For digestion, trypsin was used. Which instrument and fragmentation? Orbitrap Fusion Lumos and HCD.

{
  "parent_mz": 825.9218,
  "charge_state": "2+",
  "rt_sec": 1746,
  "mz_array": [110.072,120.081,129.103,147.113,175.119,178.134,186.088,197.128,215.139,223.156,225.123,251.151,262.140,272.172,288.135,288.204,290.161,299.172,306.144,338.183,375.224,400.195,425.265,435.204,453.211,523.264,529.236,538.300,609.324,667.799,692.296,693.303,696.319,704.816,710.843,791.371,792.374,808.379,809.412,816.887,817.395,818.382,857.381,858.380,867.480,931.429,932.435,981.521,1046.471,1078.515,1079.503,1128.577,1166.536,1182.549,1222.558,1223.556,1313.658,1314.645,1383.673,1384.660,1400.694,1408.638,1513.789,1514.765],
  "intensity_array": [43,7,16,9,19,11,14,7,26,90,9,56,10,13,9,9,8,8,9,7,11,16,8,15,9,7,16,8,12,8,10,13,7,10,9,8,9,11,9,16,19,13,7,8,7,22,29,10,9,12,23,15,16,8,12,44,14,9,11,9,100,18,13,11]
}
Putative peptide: HISGQFNAELEHIR
Conf.: 99%
Calculated monoisotopic mass: 1649.8274 Da; Precursor mass error: +1.0 ppm; Explained intensity: 42%; Backbone bonds with an ion: 9 of 13; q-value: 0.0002; Measured neutral mass: 1649.829 Da
Matched peaks: {"imm H": 110.07, "imm F": 120.08, "y1": 175.12, "int. GQ": 186.09, "a2": 223.16, "b2": 251.15, "y2": 288.20, "b3": 338.18, "y3": 425.27, "b5": 523.26, "y7": 867.48, "y8": 981.52, "y9": 1128.58, "y11": 1313.66, "y12-NH3": 1383.67, "y12": 1400.69, "y13": 1513.79}